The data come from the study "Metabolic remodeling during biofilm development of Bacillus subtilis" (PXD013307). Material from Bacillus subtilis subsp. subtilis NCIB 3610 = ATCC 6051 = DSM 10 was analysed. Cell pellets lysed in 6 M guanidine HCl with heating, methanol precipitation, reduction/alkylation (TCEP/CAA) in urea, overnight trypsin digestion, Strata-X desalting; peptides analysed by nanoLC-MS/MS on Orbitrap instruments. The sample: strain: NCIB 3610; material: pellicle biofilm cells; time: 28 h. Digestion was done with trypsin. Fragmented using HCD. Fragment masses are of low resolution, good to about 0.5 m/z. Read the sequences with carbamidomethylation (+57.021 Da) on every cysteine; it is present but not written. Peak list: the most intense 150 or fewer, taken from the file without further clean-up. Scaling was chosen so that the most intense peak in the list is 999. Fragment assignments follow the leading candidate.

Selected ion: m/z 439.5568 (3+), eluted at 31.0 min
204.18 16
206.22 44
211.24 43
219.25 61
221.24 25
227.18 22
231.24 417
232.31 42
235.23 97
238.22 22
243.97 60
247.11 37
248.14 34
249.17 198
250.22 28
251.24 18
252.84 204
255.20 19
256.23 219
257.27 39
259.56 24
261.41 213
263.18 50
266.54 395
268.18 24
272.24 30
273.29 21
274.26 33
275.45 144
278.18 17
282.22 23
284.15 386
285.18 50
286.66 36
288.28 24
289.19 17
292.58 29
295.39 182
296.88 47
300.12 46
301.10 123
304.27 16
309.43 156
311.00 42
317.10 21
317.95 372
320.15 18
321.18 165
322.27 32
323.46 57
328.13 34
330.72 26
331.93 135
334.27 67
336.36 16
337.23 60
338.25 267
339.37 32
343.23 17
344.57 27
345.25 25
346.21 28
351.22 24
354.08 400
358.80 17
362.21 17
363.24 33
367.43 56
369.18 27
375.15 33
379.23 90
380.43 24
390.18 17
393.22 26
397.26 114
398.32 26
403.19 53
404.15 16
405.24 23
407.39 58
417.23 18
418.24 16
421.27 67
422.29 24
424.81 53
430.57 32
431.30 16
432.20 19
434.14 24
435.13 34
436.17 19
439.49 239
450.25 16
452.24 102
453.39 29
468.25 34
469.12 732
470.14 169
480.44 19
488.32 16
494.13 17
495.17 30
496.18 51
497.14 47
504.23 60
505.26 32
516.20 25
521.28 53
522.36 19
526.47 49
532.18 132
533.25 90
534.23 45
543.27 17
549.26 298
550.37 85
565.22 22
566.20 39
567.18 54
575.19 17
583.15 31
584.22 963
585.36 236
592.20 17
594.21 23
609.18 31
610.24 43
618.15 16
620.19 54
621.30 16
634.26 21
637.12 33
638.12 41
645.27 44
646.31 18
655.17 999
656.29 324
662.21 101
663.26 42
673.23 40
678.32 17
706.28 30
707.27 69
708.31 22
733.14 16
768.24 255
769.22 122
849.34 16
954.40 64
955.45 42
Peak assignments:
mz,ion
338.25,y2 +YR
469.12,y3 +M
235.23,y3^2
584.22,y4 +D
655.17,y5 +A
768.24,y6 +L
954.40,y7 +W
363.24,b3 +KHP
549.26,b4 +W
275.45,b4^2
662.21,b5 +L
331.93,b5^2
452.24,y3-NH3
249.17,b2-NH3
532.18,b4-NH3
321.18,y2-NH3 or b8-H2O^3
453.39,y3-NH3 M+1
470.14,y3 M+1
550.37,b4 M+1
585.36,y4 M+1
656.29,y5 M+1
663.26,b5 M+1
769.22,y6 M+1
955.45,y7 M+1
Top candidate: KHPWLADMYR
Est. probability: 99%
Modified residues: none
Monoisotopic mass: 1315.6496 Da
Mass error: -0.8 ppm
Explained intensity: 45%
Cleavages seen: 6 of 9
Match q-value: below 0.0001
Observed mass: 1315.649 Da
Stretches of unproven order: K1-P3, Y9-R10